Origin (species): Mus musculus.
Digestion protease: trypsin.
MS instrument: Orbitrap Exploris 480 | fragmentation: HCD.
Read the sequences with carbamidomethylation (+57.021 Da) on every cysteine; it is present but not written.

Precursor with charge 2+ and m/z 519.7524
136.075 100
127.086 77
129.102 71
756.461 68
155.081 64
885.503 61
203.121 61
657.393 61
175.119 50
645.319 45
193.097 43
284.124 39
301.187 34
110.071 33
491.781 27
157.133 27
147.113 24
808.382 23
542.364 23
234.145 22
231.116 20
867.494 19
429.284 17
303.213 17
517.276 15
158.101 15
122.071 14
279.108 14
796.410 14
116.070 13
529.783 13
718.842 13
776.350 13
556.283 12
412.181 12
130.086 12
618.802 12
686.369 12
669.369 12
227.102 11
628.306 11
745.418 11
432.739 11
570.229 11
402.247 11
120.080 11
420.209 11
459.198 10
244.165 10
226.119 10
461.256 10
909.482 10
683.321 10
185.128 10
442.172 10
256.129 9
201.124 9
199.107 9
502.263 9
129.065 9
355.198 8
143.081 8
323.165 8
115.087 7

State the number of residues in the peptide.
Number of residues: 9.

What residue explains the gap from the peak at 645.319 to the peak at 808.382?
Difference 163.063, in line with tyrosine (Y) (residue mass 163.063).

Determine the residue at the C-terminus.
Lysine, i.e. K.

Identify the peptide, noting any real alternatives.
MVYPQADSK
Probability correct: 0.90

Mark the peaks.
136.075 [imm. Y]; 129.102 [y1-H2O]; 203.121 [a2]; 645.319 [y6]; 147.113 [y1]; 808.382 [y7]; 234.145 [y2]; 231.116 [b2]; 412.181 [PQAD internal]; 130.086 [y1-NH3]; 420.209 [y4]; 323.165 [y6++]
Apparently also in the isolation window: GPEVDIKGPK [z=2] - 155.081 [b2]; 244.165 [y2]; 284.124 [b3]; 301.187 [y3]; 429.284 [y4]; 542.364 [y5]; 657.393 [y6]; 756.461 [y7]; 885.503 [y8]